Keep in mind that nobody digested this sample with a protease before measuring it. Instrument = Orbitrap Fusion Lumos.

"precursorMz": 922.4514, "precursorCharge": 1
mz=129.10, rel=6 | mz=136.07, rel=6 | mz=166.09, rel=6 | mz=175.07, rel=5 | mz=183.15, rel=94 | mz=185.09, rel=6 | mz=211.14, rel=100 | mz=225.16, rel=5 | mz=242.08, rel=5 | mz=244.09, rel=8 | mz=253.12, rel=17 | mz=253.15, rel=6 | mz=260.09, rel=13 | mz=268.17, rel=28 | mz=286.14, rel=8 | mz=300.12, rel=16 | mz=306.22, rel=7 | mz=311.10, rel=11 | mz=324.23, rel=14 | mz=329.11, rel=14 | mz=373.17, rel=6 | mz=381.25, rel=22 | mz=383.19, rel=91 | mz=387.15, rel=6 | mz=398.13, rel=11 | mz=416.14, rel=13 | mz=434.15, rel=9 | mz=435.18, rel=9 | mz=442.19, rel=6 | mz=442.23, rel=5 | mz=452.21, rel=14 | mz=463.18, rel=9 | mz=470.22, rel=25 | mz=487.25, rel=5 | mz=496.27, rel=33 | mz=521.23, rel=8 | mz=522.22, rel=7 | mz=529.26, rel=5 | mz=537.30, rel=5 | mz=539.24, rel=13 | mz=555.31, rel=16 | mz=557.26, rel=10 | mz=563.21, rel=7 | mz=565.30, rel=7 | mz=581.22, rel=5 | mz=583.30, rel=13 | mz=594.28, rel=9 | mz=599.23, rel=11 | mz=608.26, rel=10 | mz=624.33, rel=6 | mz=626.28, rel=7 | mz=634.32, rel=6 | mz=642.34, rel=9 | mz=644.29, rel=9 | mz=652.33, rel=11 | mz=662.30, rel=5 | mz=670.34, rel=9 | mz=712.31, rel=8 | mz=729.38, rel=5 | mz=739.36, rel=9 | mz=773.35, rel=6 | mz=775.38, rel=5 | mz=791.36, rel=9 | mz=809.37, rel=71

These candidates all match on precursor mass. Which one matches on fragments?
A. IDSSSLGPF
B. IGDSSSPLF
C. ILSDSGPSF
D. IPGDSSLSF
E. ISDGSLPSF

IPGDSSLSF, listed as D. Matched b and y ions by option: 2 for A, 5 for B, 4 for C, 10 for D and 5 for E.

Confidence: 99%
Annotated peaks: [(166.09, "y1+ +F"), (253.12, "y2+ +S"), (712.31, "y7+"), (809.37, "y8+ +P"), (211.14, "b2+ +IP"), (268.17, "b3+ +G"), (383.19, "b4+ +D"), (470.22, "b5+ +S"), (557.26, "b6+ +S"), (670.34, "b7+ +L"), (791.36, "y8-H2O+"), (452.21, "b5-H2O+"), (539.24, "b6-H2O+"), (652.33, "b7-H2O+"), (739.36, "b8-H2O+"), (183.15, "a2+"), (442.23, "a5+"), (529.26, "a6+"), (642.34, "a7+"), (175.07, "internal SS"), (242.08, "internal GDS-H2O"), (260.09, "internal GDS")]